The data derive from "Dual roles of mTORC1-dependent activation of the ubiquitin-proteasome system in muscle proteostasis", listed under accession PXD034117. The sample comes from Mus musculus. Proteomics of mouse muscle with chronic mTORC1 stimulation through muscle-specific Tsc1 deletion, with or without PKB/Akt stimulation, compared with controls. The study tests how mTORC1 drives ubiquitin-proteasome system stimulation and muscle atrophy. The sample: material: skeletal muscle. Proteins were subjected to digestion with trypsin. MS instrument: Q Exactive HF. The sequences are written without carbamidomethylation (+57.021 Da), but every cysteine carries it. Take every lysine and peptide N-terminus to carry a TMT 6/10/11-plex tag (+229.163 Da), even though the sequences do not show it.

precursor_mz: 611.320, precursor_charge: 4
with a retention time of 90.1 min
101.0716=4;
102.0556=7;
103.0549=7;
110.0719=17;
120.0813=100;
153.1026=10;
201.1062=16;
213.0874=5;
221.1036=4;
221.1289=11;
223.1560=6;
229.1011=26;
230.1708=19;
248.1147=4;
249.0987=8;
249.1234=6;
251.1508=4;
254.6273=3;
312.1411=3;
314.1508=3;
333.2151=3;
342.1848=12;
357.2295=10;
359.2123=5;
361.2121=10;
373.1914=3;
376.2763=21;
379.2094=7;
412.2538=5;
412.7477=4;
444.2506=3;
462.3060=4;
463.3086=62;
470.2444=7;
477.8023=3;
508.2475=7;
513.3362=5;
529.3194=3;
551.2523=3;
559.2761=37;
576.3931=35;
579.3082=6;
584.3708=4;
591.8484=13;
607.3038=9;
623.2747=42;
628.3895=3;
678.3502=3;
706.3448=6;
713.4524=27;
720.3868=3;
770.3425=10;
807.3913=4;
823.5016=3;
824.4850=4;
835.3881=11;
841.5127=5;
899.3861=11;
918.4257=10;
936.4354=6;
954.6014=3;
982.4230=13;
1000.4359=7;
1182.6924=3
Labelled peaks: 101.07 [imm Q], 102.06 [imm E], 110.07 [imm H], 120.08 [imm F], 201.11 [internal PM-CO], 221.13 [internal TF-CO], 223.16 [y2-H2O^2+], 229.10 [internal PM], 230.17 [tag ion], 249.12 [internal TF], 251.15 [internal HI], 333.22 [a1], 342.18 [internal LPM], 357.23 [y4^2+], 361.21 [b1], 373.19 [internal MLQ], 376.28 [y1], 379.21 [internal LQH], 412.25 [y5-H2O^2+], 412.75 [y5-NH3^2+], 444.25 [b2-CH4SO], 463.31 [y2], 470.24 [internal PMLQ], 477.80 [y6^2+], 508.25 [b2], 559.28 [b3-CH4SO], 576.39 [y3], 591.85 [y8^2+], 607.30 [internal PMLQH], 623.27 [b3], 706.34 [b4-CH4SO], 713.45 [y4], 720.39 [internal PMLQHI], 770.34 [b4], 823.50 [y5-H2O], 824.49 [y5-NH3], 835.39 [b5-CH4SO], 841.51 [y5], 899.39 [b5], 936.44 [b6-CH4SO], 954.60 [y6], 982.42 [b6-H2O], 1000.44 [b6], 1182.69 [y8]
Top candidate: MM[Oxidation]DFETFLPMLQHISK
How sure: very likely
Modified residues: oxidation on M2
Chemical formula: C105[13C]8H178N22[15N]2O29S3
Theoretical neutral mass: 2441.2563 Da
Cleavages seen: 13 of 15
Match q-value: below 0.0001
From protein: Myosin light chain 3 (Myl3, P09542)
Protein's organism: Mus musculus
Observed mass: 2441.251 Da
Residues the ladder does not order: F7-L8, P9-M10